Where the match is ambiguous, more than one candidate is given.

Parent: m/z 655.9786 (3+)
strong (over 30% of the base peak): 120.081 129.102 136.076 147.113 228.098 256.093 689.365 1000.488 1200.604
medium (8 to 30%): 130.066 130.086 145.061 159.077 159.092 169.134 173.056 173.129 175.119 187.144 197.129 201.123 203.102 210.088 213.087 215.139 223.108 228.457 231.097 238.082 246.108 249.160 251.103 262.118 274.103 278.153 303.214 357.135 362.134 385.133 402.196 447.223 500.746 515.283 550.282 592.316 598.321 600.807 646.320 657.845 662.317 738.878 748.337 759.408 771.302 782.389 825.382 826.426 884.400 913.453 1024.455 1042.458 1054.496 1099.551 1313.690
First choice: DGTESYLTVSSHPNSLMK, 99%
Molecular formula: C83H132N22O31S | Theoretical neutral mass: 1964.9150 Da | Intensity explained: 67% | Bond coverage: 14 of 17 | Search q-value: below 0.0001 | Taxon: Homo sapiens | Observed mass: 1964.914 Da | Order taken from the database: D1-G2, N14-L16
Fragment assignments:
129.102 → y1-H2O+
130.086 → y1-NH3+
136.076 → Imm-Y
145.061 → a2+
147.113 → y1+
159.077 → int. GT
173.056 → b2+
173.129 → int. TV-CO
187.144 → int. LT-CO
197.129 → int. LT-H2O
201.123 → int. TV
203.102 → int. TE-CO
213.087 → int. TE-H2O
215.139 → int. LT
223.108 → int. SY-CO
231.097 → int. TE
246.108 → a3+
251.103 → int. SY
256.093 → b3-H2O+
274.103 → b3+
278.153 → y2+
385.133 → b4-H2O+
500.746 → y9++
550.282 → y10++
592.316 → y5+
600.807 → y11++
689.365 → y6+
738.878 → y13++
782.389 → y14++
826.426 → y7+
913.453 → y8+
1000.488 → y9+
1099.551 → y10+
1200.604 → y11+
1313.690 → y12+

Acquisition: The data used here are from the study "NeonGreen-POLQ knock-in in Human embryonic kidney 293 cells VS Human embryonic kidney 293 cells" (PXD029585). The sample was sourced from Homo sapiens. Recorded for this sample: strain: HEK-293T; material: nuclear extract; extract: mNeonGreen-Trap immunoprecipitation. Digestion of the proteins employed trypsin. Spectra were recorded on Orbitrap Exploris 480 using HCD fragmentation.